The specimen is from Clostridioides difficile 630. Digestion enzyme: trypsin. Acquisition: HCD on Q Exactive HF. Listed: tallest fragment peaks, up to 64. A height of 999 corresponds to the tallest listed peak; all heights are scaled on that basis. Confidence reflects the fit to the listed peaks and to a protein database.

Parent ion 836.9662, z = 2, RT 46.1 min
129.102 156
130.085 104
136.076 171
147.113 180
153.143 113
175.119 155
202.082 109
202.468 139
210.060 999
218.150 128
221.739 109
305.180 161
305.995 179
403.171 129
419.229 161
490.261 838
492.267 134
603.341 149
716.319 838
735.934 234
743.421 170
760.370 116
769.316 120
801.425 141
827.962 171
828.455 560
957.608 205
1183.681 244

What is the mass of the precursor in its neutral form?
1671.918 Da, obtained as 2 × (m/z − 1.00728).

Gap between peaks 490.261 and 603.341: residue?
Difference 113.080, in line with leucine or isoleucine (L/I) (residue mass 113.084).

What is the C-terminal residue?
Lysine, i.e. K.

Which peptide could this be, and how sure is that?
SDREIDKILIANSAK
Match probability: 99%

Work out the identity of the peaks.
* 147.113 = y1
* 218.150 = y2
* 305.180 = y3
* 419.229 = y4
* 490.261 = y5
* 603.341 = y6
* 957.608 = y9
* 735.934 = y13^2
* 716.319 = b6
* 129.102 = y1-H2O
* 130.085 = y1-NH3
* 827.962 = prec-H2O^2
* 828.455 = prec-NH3^2
* 202.082 = int. NS

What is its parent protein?
tRNA/rRNA methyltransferase, TrmH family, group3 (CD630_00550, Q18CE0), residues 19 to 33.

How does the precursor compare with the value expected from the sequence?
The theoretical m/z is 836.9651, which gives an error of +1.4 ppm.

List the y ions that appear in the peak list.
y1, y2, y3, y4, y5, y6, y9 and y13.